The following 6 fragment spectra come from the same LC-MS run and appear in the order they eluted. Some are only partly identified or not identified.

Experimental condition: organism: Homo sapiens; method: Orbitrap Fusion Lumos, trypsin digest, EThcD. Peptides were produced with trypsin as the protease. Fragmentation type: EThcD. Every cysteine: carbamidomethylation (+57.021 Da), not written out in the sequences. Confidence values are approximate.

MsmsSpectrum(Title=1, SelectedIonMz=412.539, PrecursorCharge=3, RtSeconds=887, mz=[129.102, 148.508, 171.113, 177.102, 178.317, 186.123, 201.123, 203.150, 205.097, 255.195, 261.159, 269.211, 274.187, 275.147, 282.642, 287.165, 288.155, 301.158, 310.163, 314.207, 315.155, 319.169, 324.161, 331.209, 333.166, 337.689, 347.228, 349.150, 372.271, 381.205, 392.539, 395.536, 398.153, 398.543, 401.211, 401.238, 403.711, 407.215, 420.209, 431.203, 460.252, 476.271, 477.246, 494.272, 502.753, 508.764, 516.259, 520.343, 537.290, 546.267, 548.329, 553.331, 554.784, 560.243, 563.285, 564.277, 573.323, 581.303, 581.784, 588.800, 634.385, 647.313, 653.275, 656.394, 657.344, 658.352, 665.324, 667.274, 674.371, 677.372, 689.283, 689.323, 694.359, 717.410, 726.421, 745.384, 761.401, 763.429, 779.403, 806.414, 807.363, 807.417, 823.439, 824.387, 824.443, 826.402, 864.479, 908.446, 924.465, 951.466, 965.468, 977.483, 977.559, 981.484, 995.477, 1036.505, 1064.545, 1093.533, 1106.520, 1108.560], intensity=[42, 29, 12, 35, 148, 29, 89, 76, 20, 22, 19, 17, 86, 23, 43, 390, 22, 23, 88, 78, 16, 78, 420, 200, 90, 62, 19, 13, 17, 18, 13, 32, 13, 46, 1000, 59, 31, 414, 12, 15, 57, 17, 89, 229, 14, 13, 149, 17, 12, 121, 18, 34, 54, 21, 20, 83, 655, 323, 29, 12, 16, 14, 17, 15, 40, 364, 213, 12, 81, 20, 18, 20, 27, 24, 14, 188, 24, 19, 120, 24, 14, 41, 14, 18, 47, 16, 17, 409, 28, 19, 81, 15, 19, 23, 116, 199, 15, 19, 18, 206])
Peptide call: GFGIREENGEK
ID confidence: 0.65
Other possibilities: GFGLREENGEK (confidence 0.25)
Identified fragments, taking the likeliest candidate: 129.102 y1-H2O, 177.102 a2, 205.097 b2, 403.711 c7^2, 431.203 z4, 516.259 y9^2, 548.329 c5, 560.243 z5, 581.784 z10^2, 677.372 c6, 689.283 z6, 806.414 c7, 977.483 c9, 1106.520 c10
Likely co-fragmented peptide: KGAGYSTPESLK (3+), giving 186.123 b2, 347.228 y3, 476.271 y4, 477.246 b5, 564.277 b6, 573.323 y5, 665.324 b7, 674.371 y6, 761.401 y7, 924.465 y8, 981.484 y9

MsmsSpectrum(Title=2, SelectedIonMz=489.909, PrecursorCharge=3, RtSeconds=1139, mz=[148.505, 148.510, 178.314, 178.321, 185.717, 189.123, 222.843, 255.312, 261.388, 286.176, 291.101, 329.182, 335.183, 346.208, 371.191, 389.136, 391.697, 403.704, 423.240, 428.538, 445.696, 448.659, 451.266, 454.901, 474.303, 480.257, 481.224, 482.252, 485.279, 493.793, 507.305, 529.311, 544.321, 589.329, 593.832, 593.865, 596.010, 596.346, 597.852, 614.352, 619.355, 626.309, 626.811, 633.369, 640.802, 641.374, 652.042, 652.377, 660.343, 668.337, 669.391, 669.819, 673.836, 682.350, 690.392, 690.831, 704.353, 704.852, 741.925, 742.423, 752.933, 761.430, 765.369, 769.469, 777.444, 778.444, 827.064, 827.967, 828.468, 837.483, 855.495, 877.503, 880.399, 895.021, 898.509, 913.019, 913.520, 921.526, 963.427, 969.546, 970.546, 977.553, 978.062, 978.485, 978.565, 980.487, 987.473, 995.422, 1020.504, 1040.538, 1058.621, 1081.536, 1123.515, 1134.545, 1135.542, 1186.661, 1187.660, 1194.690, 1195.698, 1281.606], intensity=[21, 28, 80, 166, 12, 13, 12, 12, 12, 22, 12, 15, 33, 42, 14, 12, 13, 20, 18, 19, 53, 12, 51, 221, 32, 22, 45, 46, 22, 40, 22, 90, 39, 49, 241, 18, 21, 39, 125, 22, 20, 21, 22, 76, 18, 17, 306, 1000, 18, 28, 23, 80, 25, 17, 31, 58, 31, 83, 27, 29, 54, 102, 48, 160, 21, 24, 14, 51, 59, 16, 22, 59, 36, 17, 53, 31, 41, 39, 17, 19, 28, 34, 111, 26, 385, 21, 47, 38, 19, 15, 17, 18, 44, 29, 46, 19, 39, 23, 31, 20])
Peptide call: AEKKDDEPGFFGK
ID confidence: 0.90
Other possibilities: -
Mods: none; Calculated monoisotopic mass: 1466.7042 Da; Share of listed intensity explained: 13%; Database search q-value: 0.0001
Identified fragments: 189.123 z2+H, 329.182 b3, 335.183 z3, 346.208 c3, 474.303 c4, 480.257 y4-H2O, 482.252 z4, 589.329 c5, 626.309 z11^2, 626.811 z11^2 iso1, 669.819 c12^2, 690.831 z12^2, 704.353 c6, 765.369 z7, 880.399 z8, 987.473 c9, 995.422 z9, 1123.515 z10, 1134.545 c10, 1281.606 c11

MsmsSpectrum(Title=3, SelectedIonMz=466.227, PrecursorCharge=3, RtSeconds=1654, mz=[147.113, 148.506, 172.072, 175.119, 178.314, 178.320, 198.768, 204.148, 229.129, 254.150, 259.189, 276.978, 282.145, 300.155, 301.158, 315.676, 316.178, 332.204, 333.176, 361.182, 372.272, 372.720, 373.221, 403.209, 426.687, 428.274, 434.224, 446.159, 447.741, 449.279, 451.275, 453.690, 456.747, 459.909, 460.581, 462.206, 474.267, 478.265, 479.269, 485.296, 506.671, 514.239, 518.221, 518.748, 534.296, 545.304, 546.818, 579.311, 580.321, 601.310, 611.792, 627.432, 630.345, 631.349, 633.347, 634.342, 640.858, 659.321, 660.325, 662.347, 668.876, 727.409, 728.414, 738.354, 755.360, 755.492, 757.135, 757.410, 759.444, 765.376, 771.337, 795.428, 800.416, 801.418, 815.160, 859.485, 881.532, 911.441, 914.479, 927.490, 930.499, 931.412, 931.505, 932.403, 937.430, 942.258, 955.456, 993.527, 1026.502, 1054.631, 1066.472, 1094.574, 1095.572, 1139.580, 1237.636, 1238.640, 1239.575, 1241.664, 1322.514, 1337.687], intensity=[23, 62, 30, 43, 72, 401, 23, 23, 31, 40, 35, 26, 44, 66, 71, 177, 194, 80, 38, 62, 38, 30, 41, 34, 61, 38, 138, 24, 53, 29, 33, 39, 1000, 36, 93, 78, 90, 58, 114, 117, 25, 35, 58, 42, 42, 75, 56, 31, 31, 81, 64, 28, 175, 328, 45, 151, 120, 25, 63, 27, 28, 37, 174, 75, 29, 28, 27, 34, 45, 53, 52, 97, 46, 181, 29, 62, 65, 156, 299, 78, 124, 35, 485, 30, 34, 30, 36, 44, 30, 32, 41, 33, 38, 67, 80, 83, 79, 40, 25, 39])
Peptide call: GTREYNMALGER
ID confidence: 0.90
Other possibilities: -
Mods: none; Calculated monoisotopic mass: 1395.6565 Da; Share of listed intensity explained: 11%; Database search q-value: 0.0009
Identified fragments: 175.119 y1, 332.204 c3, 361.182 y3, 426.687 b7^2, 453.690 b8-NH3^2, 462.206 b8^2, 474.267 y4, 518.748 b9^2, 545.304 y5, 659.321 y6-NH3, 660.325 z6, 738.354 c6, 937.430 z8, 1066.472 z9, 1239.575 c11
Likely co-fragmented peptide: EGLPVTADK (2+), giving 147.113 y1, 300.155 b3, 333.176 y3, 434.224 y4, 630.345 y6

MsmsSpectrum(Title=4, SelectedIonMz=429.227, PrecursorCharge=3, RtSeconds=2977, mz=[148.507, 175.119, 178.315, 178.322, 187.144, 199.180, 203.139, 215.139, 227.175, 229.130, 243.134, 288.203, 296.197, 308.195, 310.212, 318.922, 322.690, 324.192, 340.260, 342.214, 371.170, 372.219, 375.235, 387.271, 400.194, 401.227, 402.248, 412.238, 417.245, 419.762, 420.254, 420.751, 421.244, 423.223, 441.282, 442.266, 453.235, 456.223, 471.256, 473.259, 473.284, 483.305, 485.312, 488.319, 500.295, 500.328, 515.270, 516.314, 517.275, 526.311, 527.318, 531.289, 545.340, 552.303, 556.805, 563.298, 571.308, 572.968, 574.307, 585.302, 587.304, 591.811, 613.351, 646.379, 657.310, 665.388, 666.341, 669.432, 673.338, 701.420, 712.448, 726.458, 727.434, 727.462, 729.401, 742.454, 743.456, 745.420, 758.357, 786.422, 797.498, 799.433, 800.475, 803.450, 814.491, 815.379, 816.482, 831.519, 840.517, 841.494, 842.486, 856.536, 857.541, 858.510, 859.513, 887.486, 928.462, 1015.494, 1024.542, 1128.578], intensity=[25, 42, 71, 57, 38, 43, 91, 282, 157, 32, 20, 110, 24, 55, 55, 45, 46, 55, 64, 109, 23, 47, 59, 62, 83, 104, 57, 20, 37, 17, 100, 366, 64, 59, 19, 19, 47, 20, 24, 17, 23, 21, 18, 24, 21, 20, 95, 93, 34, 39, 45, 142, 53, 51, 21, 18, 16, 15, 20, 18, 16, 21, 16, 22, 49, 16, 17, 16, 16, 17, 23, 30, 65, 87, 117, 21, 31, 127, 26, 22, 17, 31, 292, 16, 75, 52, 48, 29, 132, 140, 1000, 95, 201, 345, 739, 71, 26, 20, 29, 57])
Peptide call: SSAHAWTGLSLR
ID confidence: 0.90
Other possibilities: -
Mods: none; Calculated monoisotopic mass: 1284.6575 Da; Share of listed intensity explained: 11%; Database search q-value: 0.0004
Identified fragments: 175.119 y1, 288.203 y2, 371.170 b7^2, 375.235 y3, 400.194 c4, 423.223 precursor-H2O^3, 456.223 b9^2, 488.319 y4, 545.340 y5, 591.811 z11^2, 657.310 c6, 758.357 c7, 815.379 c8, 887.486 z8, 928.462 c9, 1015.494 c10, 1024.542 z9, 1128.578 c11

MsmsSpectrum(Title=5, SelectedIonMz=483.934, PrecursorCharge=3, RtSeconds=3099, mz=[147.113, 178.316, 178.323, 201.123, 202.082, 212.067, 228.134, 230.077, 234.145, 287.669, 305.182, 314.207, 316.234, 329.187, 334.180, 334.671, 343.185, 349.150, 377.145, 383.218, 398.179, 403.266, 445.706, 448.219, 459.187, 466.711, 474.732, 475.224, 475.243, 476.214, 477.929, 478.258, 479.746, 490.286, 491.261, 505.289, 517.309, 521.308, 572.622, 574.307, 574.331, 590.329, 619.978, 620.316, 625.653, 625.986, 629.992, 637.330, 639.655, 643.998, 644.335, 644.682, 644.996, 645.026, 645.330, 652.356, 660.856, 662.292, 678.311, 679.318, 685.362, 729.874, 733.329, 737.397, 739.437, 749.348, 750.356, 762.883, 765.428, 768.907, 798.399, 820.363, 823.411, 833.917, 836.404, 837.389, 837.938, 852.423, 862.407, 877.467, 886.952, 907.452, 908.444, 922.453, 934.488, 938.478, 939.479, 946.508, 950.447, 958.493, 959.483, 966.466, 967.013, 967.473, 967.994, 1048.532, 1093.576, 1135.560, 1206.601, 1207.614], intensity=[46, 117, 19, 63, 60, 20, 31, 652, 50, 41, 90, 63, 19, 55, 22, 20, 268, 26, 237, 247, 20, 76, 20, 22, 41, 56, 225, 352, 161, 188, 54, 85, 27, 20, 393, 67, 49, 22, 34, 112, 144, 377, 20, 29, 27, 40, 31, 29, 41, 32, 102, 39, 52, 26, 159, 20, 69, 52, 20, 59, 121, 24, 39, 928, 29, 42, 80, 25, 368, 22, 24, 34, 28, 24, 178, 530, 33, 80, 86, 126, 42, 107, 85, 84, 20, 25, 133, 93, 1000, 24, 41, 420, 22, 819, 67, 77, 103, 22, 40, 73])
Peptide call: KVASNGQPFFNLK
ID confidence: 0.99
Other possibilities: -
Mods: none; Calculated monoisotopic mass: 1448.7776 Da; Share of listed intensity explained: 20%; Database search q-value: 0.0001
Identified fragments: 147.113 y1, 287.669 c6^2, 316.234 c3, 334.180 b7-H2O^2, 334.671 b7-NH3^2, 343.185 b7^2, 383.218 y6^2, 403.266 c4, 477.929 precursor-H2O^3, 478.258 precursor-NH3^3, 505.289 z4, 517.309 c5, 521.308 y4, 574.331 c6, 652.356 z5, 660.856 c12^2, 685.362 b7, 765.428 y6, 877.467 z7, 934.488 z8, 946.508 c9, 1048.532 z9, 1093.576 c10, 1135.560 z10, 1206.601 z11, 1207.614 c11
Likely co-fragmented peptide: NDFVWASK (2+), giving 230.077 b2, 234.145 y2, 305.182 y3, 377.145 b3, 476.214 b4, 491.261 y4, 590.329 y5, 662.292 b5, 733.329 b6, 737.397 y6, 820.363 b7, 852.423 y7

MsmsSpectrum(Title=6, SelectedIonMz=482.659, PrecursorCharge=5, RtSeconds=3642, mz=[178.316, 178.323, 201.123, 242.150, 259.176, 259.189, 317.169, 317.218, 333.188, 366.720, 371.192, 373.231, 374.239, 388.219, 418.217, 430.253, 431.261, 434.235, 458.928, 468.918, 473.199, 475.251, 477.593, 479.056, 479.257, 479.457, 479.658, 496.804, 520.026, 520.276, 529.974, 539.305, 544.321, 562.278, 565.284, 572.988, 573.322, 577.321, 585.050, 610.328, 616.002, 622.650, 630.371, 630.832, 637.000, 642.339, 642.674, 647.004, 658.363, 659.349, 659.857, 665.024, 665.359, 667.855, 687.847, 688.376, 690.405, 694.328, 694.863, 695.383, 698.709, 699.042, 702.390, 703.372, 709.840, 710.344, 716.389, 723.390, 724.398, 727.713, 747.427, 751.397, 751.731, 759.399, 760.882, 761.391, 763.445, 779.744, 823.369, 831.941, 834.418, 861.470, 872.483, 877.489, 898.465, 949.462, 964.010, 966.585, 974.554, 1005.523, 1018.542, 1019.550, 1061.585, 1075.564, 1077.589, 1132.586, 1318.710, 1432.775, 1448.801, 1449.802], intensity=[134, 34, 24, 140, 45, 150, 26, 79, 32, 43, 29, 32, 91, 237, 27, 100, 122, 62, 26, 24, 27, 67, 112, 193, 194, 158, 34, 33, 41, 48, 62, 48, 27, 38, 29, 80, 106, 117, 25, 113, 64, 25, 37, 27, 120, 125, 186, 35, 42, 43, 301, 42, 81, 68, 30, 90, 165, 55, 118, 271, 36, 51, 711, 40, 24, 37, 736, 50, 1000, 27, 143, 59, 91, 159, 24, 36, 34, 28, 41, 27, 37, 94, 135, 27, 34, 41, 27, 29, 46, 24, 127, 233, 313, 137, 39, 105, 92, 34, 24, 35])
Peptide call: GRLEHAVVLDPVRQEEFTASR
ID confidence: 0.90
Other possibilities: -
Mods: none; Calculated monoisotopic mass: 2408.2561 Da; Share of listed intensity explained: 18%; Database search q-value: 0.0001
Identified fragments: 317.169 z3, 333.188 y3, 418.217 z4, 434.235 y4, 479.056 precursor-H2O^5, 479.257 precursor-NH3^5, 479.457 precursor-NH3^5 iso1, 479.658 precursor-NH3^5 iso2, 496.804 c9^2, 529.974 c14^3, 562.278 y9^2, 565.284 z5, 572.988 c15^3, 573.322 c15^3 iso1, 610.328 b16^3, 616.002 c16^3, 659.349 b17^3, 665.024 c17^3, 665.359 c17^3 iso1, 694.328 z6, 698.709 c18^3, 699.042 c18^3 iso1, 709.840 z12^2, 710.344 y6, 751.397 c20^3, 751.731 c20^3 iso1, 823.369 z7